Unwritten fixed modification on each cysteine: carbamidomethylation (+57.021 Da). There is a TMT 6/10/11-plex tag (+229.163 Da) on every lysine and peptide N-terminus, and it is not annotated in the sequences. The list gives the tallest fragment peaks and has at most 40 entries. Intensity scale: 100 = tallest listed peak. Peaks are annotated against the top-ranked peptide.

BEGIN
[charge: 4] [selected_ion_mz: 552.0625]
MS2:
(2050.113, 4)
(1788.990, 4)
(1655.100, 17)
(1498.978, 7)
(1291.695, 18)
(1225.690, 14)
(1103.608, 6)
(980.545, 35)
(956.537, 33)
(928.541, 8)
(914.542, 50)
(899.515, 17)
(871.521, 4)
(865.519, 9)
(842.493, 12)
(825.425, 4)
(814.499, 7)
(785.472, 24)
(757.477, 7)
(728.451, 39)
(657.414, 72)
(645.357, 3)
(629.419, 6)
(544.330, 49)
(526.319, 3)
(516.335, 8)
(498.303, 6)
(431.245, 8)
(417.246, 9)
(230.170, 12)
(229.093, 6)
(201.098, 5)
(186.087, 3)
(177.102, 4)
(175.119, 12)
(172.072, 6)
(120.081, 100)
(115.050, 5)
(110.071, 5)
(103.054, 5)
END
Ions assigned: 175.119: y(1), 417.246: y(3), 645.357: y(5), 914.542: y(7), 1225.690: y(10), 865.519: b(3), 980.545: b(4), 1291.695: b(7), 1788.990: b(11), 498.303: int DLRL, 230.170: whole tag
Candidate: YKDDPVDLRLDIER - high, 90%
Mods: only the fixed ones; Formula: C92[13C]8H163N23[15N]2O30; Theoretical neutral mass: 2204.2207 Da; Mass error: +0.1 ppm; Explained intensity: 27%; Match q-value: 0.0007; Source protein: Thyroid hormone receptor-associated protein 3 (THRAP3, Q9Y2W1); Protein positions: 710-723; Taxon: Homo sapiens; Precursor neutral mass: 2204.221 Da

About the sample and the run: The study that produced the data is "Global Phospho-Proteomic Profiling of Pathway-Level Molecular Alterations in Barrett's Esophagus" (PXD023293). The sample was prepared from Homo sapiens. Experimental condition: material: esophageal biopsy; multiplexed: Barrett's esophagus, paired adjacent normal and non-Barrett's control biopsies. The digesting enzyme was trypsin. MS used: Q Exactive HF-X. Where isotope peaks gave a fragment's charge, it was converted to its singly charged m/z.